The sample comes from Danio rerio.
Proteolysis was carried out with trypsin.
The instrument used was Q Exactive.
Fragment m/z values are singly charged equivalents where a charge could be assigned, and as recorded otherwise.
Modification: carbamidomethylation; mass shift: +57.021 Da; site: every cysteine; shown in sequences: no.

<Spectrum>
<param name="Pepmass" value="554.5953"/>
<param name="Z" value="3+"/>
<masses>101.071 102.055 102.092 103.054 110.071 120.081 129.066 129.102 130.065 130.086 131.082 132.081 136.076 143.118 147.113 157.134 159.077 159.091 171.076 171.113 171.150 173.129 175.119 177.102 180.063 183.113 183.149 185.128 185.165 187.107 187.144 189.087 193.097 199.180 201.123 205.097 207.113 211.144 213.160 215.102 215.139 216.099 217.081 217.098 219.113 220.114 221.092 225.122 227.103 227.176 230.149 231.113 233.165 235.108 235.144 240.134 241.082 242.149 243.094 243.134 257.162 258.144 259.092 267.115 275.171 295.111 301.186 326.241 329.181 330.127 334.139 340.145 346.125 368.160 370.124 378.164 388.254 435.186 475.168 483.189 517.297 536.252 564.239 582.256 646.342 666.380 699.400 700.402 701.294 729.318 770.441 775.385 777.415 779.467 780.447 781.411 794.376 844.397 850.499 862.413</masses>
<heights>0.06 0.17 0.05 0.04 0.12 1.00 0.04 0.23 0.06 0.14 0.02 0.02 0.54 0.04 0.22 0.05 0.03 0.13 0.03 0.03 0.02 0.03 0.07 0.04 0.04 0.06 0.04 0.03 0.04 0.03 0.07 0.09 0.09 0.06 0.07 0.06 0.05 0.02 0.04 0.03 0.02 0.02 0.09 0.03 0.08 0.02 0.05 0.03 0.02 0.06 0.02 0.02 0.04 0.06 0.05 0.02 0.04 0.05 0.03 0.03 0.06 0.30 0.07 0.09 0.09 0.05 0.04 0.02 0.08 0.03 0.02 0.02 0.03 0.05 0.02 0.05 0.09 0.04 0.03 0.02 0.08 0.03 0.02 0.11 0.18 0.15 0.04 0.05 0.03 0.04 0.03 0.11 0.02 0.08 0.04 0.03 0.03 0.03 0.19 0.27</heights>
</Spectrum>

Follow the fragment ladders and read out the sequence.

With m/z 554.5953 and charge 3+, the precursor has a neutral mass of 1660.764 Da.

We read the y series from the C-terminus, starting from water plus a proton (19.018):
y1 147.113: +128.095 = K
y2 275.171: +128.058 = Q
y3 388.254: +113.083 = L/I
y4 517.297: +129.043 = E
y5 646.342: +129.045 = E
y6 775.385: +129.043 = E
y7 862.413: +87.028 = S
Gap between the last y ion and the whole peptide (MH+): 799.36 = a gap, not read here

b ions, from the N-terminus, starting at a proton (1.007):
b2 205.097: +204.090 = a gap consistent with F + G
b3 368.160: +163.063 = Y
b5 582.256: +214.096 = a gap consistent with D + V
b6 729.318: +147.062 = F

Given the precursor mass, the b ion at 729.318 and the y ion at 862.413 break bonds that are 71.05 apart: A

Together the steps give <gap 204.090>Y<gap 214.096>FASEEELQK, with each open stretch written as its mass. L = Leu or Ile.

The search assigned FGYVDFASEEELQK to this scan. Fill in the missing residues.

The gap of 204.090 is FG, calculated 204.090.
The gap of 214.096 is VD, calculated 214.095.
Total: 1660.762 Da calculated, 1660.764 Da from the precursor.

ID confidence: 0.99
Peaks accounted for:
mz,ion
120.081,imm. F
136.076,imm. Y
258.144,y2-NH3
862.413,y7
129.102,y1-H2O
147.113,y1
646.342,y5
102.055,imm. E
130.086,y1-NH3
582.256,b5
775.385,y6
275.171,y2
193.097,int GY-CO
189.087,int SE-CO
388.254,y3
217.081,int SE
517.297,y4
219.113,int FA
259.092,int EE
101.071,imm. Q
257.162,y2-H2O
205.097,b2
368.160,b3
221.092,int GY
242.149,int LQ
378.164,int YVD
177.102,a2
241.082,int EE-H2O
435.186,int GYVD
729.318,b6
844.397,y7-H2O
475.168,int SEEE
159.077,int AS
346.125,int SEE
187.107,int VD-CO
243.134,int EL
225.122,int EL-H2O
215.102,int VD
215.139,int EL-CO
131.082,int AS-CO
564.239,b5-H2O
334.139,int DFA